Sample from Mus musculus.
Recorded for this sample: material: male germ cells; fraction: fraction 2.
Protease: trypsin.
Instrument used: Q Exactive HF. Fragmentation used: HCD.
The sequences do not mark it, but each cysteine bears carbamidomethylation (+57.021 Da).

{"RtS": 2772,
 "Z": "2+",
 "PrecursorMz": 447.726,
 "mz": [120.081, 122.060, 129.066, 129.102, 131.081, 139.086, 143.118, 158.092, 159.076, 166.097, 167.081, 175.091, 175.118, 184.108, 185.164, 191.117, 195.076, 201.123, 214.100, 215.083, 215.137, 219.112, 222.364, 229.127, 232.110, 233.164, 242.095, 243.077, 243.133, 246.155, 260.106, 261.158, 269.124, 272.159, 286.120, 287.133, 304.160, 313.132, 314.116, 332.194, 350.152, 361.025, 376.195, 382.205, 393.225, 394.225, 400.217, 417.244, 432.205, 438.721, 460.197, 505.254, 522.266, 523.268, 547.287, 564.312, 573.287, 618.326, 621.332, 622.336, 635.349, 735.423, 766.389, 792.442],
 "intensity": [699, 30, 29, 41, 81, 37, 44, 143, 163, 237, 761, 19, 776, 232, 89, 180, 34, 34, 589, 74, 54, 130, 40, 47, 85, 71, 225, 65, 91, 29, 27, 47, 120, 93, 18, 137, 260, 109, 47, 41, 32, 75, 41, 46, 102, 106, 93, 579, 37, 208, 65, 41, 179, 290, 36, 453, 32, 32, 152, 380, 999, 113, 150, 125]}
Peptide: QMAFLER
Confidence: 0.99
Modifications: none; Explained intensity: 56%; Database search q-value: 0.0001; From protein: Gene model 773, (NCBI) (Gm773, Q3TML4); Protein positions: 195-201; Order not shown by the fragments: none
Explained peaks: 175.118 = y1, 304.160 = y2, 417.244 = y3, 564.312 = y4, 635.349 = y5, 766.389 = y6, 260.106 = b2, 158.092 = y1-NH3, 287.133 = y2-NH3, 400.217 = y3-NH3, 547.287 = y4-NH3, 618.326 = y5-NH3, 242.095 = b2-H2O, 243.077 = b2-NH3, 313.132 = b3-H2O, 314.116 = b3-NH3, 460.197 = b4-H2O, 573.287 = b5-H2O, 232.110 = a2, 438.721 = precursor-H2O(2+), 191.117 = int AF-CO, 215.137 = int LE-CO, 219.112 = int AF, 233.164 = int FL-CO, 243.133 = int LE, 261.158 = int FL, 332.194 = int AFL, 350.152 = int MAF, 120.081 = imm(F)
Another precursor seems to contribute: TGLVEFAR, 2+, precursor 446.75. Ions: 159.076 = b2, 246.155 = y2, 272.159 = b3, 393.225 = y3, 522.266 = y4, 621.332 = y5